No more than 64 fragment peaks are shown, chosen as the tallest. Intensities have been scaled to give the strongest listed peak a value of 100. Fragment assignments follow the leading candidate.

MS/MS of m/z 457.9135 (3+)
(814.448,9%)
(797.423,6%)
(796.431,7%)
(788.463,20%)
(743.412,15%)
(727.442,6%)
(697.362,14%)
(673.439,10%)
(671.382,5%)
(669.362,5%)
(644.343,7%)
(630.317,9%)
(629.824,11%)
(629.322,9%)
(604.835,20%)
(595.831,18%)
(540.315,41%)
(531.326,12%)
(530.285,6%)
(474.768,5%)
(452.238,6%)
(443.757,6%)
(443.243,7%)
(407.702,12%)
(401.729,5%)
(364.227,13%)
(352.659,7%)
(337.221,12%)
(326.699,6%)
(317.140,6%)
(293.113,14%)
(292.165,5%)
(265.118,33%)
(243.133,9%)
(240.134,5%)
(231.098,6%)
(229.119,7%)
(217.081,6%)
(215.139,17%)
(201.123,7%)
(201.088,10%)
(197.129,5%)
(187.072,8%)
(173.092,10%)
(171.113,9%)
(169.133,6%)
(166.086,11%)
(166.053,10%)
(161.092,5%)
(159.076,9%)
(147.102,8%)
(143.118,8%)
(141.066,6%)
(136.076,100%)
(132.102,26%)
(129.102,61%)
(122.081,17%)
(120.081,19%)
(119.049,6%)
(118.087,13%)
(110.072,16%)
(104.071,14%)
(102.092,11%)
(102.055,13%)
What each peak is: y1 +L (132.102) | y6 (673.439) | y6^2 (337.221) | y7 +D (788.463) | y9^2 +YK (540.315) | y10^2 +E (604.835) | b2 +YE (293.113) | y10-H2O^2 (595.831) | a2 (265.118) | prec-NH3^3 (452.238) | imm E (102.055) | imm Y (136.076)
Candidates, best first: {"YEYKDGSRKLL": "confident, 99%"}
PTMs: none
Molecular formula: C62H98N16O19
Matched intensity: 38%
Cleavages seen: 5 of 10
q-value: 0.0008
Organism: Homo sapiens
Neutral mass: 1370.719 Da

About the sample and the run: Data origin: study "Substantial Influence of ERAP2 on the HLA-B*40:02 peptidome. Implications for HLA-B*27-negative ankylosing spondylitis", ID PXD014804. Taxon: Homo sapiens. Digestion enzyme: none used. Spectra from Q Exactive, fragmentation method HCD.